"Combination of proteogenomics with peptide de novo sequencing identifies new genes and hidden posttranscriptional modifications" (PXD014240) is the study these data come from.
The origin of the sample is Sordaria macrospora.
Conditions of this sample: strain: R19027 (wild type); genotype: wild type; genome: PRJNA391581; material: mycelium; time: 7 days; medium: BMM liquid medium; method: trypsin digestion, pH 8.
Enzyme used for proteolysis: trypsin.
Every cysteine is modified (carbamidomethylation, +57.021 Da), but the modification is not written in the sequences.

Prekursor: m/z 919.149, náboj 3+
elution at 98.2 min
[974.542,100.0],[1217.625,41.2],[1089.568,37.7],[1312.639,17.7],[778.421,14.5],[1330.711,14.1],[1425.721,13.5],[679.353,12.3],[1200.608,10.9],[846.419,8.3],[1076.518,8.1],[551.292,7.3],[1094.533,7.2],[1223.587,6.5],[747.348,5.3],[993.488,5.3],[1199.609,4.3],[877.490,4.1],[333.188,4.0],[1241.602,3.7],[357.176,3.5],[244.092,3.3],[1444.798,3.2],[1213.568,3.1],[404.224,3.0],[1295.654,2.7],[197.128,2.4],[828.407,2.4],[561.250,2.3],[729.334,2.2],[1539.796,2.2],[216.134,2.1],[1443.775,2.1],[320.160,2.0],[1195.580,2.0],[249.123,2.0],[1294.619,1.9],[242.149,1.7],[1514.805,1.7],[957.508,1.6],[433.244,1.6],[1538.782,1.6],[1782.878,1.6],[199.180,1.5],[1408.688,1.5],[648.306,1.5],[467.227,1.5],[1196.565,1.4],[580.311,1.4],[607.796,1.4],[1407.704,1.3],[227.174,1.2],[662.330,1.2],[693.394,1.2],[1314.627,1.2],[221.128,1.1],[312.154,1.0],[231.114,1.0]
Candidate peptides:
1) SKTEDSVVFTFALIQDPVVQFASAR	0.99
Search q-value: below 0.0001 | From protein: Glutaminase A (SMACR_02525, A0A8S8ZQD4) | Protein positions: 282-306 | Taxon: Sordaria macrospora | Specificity: one end was not made by the enzyme
Ions assigned:
y9: 974.542
y11: 1217.625
y10: 1089.568
b12: 1312.639
y7: 778.421
y12: 1330.711
b13: 1425.721
y6: 679.353
y11-NH3: 1200.608
b8: 846.419
b10-H2O: 1076.518
y5: 551.292
b10: 1094.533
b11-H2O: 1223.587
b7: 747.348
b9: 993.488
y11-H2O: 1199.609
y8: 877.490
y3: 333.188
b11: 1241.602
IQD internal: 357.176
QD internal: 244.092
y4: 404.224
PV internal: 197.128
b8-H2O: 828.407
b5: 561.250
b7-H2O: 729.334
b2: 216.134
TFA internal: 320.160
FT internal: 249.123
b12-H2O: 1294.619
IQ internal: 242.149
y9-NH3: 957.508
SVVF internal: 433.244
LI-CO internal: 199.180
b13-NH3: 1408.688
b12-NH3 2+: 648.306
FTFA internal: 467.227
b13-H2O: 1407.704
LI internal: 227.174
y6-NH3: 662.330
FT-CO internal: 221.128
DPV internal: 312.154
FT-H2O internal: 231.114